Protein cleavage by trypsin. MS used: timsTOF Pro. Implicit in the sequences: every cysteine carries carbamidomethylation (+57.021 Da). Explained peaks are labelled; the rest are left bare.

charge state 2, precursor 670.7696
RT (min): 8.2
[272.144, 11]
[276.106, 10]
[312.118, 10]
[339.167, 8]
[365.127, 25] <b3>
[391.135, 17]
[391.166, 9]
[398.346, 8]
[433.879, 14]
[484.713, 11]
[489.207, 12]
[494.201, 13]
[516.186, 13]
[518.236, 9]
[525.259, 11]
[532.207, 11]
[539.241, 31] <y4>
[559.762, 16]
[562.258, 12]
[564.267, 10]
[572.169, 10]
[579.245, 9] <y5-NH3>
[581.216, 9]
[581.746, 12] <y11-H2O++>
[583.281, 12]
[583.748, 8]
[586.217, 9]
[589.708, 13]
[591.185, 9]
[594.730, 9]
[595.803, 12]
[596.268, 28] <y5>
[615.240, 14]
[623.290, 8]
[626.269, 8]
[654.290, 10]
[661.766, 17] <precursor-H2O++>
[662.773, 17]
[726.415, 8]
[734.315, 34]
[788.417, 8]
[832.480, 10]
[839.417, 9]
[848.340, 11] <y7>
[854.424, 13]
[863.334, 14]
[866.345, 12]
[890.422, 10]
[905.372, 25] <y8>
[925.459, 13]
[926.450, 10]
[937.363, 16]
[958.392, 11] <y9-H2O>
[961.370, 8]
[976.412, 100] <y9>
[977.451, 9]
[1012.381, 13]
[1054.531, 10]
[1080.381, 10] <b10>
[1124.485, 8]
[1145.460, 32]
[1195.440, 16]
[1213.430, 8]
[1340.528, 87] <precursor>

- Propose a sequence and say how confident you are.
  CGFAGDHGYDNK
Confidence: 0.99

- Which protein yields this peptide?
  Autotaxin isoform X1 (enpp2, A0A6P6MQN3, Carassius auratus), residues 463 to 474; number of other genes with the same peptide: 7.

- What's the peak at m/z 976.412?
  You are looking at y9 at m/z 976.412, which corresponds to the last 9 residues (AGDHGYDNK), charge 1+.

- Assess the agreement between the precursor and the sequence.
  Using the theoretical m/z of 670.7699, one obtains an error of -0.4 ppm.

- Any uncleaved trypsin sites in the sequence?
  No.